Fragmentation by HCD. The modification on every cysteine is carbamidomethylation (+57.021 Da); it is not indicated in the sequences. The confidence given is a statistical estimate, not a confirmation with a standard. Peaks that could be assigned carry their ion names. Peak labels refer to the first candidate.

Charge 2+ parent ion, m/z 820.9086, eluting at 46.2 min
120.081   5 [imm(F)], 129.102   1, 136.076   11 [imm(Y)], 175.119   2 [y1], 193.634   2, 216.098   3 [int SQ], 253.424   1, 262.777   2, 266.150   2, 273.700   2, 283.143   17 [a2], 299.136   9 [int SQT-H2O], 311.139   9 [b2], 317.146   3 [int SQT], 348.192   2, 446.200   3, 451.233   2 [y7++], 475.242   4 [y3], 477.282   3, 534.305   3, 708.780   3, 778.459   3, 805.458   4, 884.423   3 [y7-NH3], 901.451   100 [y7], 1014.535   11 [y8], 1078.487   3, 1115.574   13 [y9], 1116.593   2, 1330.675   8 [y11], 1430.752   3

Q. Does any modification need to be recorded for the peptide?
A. The answer is no.

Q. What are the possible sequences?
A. YFSQTIPISEHYR
Assignment confidence: confident
Close rivals: none in contention

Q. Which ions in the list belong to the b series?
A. b2.

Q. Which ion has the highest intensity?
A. m/z 901.451 corresponds to y7, i.e. the last 7 residues (PISEHYR), charge 1+.

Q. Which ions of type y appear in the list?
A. y1, y3, y7, y8, y9 and y11.